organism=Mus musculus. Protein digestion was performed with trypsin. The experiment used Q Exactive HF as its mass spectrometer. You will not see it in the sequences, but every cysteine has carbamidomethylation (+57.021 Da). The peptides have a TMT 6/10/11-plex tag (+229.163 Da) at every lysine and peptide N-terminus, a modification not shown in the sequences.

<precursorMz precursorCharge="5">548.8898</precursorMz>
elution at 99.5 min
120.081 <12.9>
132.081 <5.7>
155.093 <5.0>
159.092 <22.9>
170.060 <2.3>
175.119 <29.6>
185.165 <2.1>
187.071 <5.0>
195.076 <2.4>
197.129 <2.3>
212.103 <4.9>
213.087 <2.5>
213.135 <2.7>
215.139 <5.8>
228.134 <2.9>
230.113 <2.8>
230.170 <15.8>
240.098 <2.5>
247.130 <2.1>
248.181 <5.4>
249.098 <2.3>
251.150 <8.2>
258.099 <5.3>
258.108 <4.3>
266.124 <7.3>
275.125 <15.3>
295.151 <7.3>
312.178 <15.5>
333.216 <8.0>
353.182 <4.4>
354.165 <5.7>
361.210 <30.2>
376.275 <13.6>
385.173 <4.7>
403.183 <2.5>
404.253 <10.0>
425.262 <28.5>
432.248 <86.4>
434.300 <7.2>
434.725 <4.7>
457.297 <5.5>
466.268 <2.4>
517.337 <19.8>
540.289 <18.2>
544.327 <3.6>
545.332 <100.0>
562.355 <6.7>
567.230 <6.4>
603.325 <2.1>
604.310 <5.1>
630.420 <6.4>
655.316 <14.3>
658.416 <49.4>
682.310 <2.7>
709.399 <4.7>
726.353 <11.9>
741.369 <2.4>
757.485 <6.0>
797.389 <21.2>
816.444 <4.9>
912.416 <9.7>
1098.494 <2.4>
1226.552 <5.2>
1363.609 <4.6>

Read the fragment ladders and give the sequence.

Neutral precursor mass: 2739.413 Da, from m/z 548.8898 at charge 5+.

Stepping through the y ions from the C-terminus, beginning from water plus a proton (19.018):
y1 175.119: +156.101 = R
y2 312.178: +137.059 = H
y3 425.262: +113.084 = L/I
y4 540.289: +115.027 = D
y5 655.316: +115.027 = D
y6 726.353: +71.037 = A
y7 797.389: +71.036 = A
y8 912.416: +115.027 = D
y9 1098.494: +186.078 = W
y10 1226.552: +128.058 = Q
y11 1363.609: +137.057 = H
MH+ exceeds the last y ion by 1376.81, corresponding to an unresolved gap

The b ladder begins at 1.007 (a proton) and is read from the N-terminus:
b1 361.210: +360.203 = M with the terminal +229.16
b2 432.248: +71.038 = A
b3 545.332: +113.084 = L/I
b4 658.416: +113.084 = L/I
b5 757.485: +99.069 = V

Between the cleavages of b 757.485 and y 1363.609, by the precursor mass: 620.33 = an unresolved gap

Reading, N- to C-terminus: MALLV<620.33>HQWDAADDLHR (unresolved stretches are given as masses). L stands for leucine or isoleucine, which have the same mass.

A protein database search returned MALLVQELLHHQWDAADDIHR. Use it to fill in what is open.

620.33 Da is QELLH, whose residues add up to 620.328.
Its calculated mass is 2739.412 Da, and the precursor gives 2739.413.

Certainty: 0.99
Peak labels:
mz,ion
175.119,y1
312.178,y2
425.262,y3
213.135,y3++
540.289,y4
655.316,y5
726.353,y6
797.389,y7
912.416,y8
1098.494,y9
1226.552,y10
1363.609,y11
682.310,y11++
361.210,b1
432.248,b2
545.332,b3
658.416,b4
757.485,b5
295.151,y2-NH3
333.216,a1
404.253,a2
517.337,a3
630.420,a4
187.071,internal DA
228.134,internal VQ
230.113,internal QE-CO
240.098,internal QE-H2O
247.130,internal HH-CO
251.150,internal LH
258.108,internal QE
266.124,internal HQ
275.125,internal HH
403.183,internal HHQ
567.230,internal HQWD
159.092,immonium W
230.170,cleaved tag